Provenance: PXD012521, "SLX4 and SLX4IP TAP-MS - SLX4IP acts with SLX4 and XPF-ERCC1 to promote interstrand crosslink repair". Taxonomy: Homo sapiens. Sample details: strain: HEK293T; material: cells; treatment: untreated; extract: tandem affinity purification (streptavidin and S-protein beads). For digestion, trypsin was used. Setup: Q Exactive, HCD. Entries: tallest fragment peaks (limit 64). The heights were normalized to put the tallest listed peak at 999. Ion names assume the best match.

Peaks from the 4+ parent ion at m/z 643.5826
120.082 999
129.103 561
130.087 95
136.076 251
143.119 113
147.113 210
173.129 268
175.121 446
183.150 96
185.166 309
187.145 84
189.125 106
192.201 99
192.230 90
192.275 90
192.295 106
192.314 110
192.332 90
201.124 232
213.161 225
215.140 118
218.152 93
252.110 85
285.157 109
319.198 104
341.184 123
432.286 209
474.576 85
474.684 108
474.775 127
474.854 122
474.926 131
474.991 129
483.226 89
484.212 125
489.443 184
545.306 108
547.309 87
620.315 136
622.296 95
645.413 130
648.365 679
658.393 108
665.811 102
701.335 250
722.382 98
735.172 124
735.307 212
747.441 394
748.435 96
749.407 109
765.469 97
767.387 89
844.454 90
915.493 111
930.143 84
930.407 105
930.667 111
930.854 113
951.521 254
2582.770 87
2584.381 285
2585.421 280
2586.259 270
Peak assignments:
- 147.113: y(1)
- 218.152: y(2)
- 319.198: y(3)
- 432.286: y(4)
- 547.309: y(5)
- 648.365: y(6)
- 747.441: y(7)
- 951.521: y(9)
- 129.103: y(1)-H2O
- 130.087: y(1)-NH3
- 201.124: y(2)-NH3
- 483.226: b(5)-H2O
- 484.212: b(5)-NH3
- 120.082: immonium F
Assignment: QGSLDSTM(+15.99)KGKETLQGFVTDITAK
Match confidence: 0.90
Calculated mass: 2570.2898 Da | Explained intensity: 37% | Protein: Structure-specific endonuclease subunit EME1 (EME1, Q96AY2) | Protein positions: 330-353 | Stretches of unproven order: Q1-Q15, G16-F17